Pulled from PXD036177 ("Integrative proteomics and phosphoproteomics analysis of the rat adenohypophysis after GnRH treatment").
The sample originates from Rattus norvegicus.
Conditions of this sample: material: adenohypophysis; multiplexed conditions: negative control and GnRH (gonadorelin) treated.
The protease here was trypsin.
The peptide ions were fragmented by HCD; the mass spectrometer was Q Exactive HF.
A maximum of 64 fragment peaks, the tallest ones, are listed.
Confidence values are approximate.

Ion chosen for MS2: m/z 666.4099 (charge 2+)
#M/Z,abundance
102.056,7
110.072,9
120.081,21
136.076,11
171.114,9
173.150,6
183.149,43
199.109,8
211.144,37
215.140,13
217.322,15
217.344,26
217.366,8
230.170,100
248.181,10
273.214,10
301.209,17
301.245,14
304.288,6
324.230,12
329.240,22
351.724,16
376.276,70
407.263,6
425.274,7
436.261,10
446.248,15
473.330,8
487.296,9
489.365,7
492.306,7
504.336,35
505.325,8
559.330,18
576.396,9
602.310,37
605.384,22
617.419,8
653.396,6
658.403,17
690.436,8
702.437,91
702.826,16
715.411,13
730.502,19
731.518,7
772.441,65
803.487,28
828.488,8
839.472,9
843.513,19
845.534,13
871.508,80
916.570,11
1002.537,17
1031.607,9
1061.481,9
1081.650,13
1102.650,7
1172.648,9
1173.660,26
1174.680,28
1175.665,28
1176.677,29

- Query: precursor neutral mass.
  The calculation (m/z − 1.00728) × 2 returns 1330.805 Da.

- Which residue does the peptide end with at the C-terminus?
  K, lysine.

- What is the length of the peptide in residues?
  7 amino acid residues.

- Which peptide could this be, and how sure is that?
  [+229.1629]-AWDLLQK[+229.1629] - 0.99

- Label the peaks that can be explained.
  230.170 = tag ion | 273.214 = a1 | 301.209 = b1 | 376.276 = y1 | 504.336 = y2 | 602.310 = b3 | 617.419 = y3 | 715.411 = b4 | 730.502 = y4 | 828.488 = b5 | 845.534 = y5 | 1031.607 = y6

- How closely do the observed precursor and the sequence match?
  With a calculated m/z of 666.4080, the error comes to +2.8 ppm.